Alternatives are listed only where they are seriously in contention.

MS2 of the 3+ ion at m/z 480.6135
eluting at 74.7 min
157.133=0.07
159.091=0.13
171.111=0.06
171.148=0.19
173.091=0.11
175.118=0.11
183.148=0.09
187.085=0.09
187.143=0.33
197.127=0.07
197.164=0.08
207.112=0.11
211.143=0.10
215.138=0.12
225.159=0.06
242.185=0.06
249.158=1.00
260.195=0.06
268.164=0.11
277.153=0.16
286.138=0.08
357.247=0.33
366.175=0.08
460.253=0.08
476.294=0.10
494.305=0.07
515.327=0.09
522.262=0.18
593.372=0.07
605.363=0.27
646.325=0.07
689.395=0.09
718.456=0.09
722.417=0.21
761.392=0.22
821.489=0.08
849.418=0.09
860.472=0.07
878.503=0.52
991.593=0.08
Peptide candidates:
* YIATLGVEVHPLK [99%]
Modified residues: none
Formula: C68H110N16O18
Calculated mass: 1438.8184 Da
Precursor mass error: +0.2 ppm
Cleavages seen: 9 of 12
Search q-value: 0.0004
Marked peaks: 171.11 LG internal; 173.09 AT internal; 183.15 PL-CO internal; 187.14 TL-CO internal; 197.13 TL-H2O internal; 211.14 PL internal; 215.14 TL internal; 242.19 y2-H2O; 249.16 a2; 260.20 y2; 277.15 b2; 286.14 GVE internal; 357.25 y3; 366.18 EVH internal; 476.29 y4-H2O; 494.31 y4; 593.37 y5; 722.42 y6; 821.49 y7; 878.50 y8; 991.59 y9

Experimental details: The digestion used trypsin. These spectra were measured on Q Exactive.